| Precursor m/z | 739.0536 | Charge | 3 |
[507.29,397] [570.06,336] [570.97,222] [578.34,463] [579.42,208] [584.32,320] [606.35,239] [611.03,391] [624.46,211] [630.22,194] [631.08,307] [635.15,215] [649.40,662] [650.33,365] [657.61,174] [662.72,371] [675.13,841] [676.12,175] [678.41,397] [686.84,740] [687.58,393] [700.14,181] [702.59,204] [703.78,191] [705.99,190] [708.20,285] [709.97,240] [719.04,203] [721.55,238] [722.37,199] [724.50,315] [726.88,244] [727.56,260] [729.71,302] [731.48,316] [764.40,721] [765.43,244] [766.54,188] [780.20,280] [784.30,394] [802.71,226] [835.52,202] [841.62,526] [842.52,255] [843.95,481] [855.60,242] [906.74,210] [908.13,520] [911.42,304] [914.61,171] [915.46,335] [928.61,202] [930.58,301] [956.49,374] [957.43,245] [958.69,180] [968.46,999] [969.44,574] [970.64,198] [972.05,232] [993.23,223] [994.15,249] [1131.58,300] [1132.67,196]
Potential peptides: {"TEGLKQALDKYGFDAAFGGAR": 0.99}
Theoretical neutral mass: 2214.1069 Da; Cleavages seen: 14 of 20; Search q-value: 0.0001; Observed mass: 2214.139 Da; Residues whose order the peaks leave open: T1-E2, G3-L4, A7-L8, G18-R21
Labelled peaks: {"507.29": "y5", "578.34": "y6", "649.40": "y7", "764.40": "y8", "911.42": "y9", "968.46": "y10", "1131.58": "y11", "780.20": "y15^2+", "843.95": "y16^2+", "908.13": "y17^2+", "993.23": "y19^2+", "662.72": "y19^3+", "841.62": "b8", "956.49": "b9", "624.46": "b11^2+", "784.30": "b14^2+", "928.61": "b17^2+", "579.42": "y6 iso1", "650.33": "y7 iso1", "765.43": "y8 iso1", "842.52": "b8 iso1", "957.43": "b9 iso1", "969.44": "y10 iso1", "1132.67": "y11 iso1"}

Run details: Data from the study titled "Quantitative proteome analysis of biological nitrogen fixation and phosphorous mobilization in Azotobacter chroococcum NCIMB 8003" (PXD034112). The sample: organism: Azotobacter chroococcum; strain: NCIMB 8003; material: cells. The digestion used trypsin. The peptide ions were fragmented by CID; the mass spectrometer was Orbitrap Fusion. Fragment tolerance: 0.5 m/z.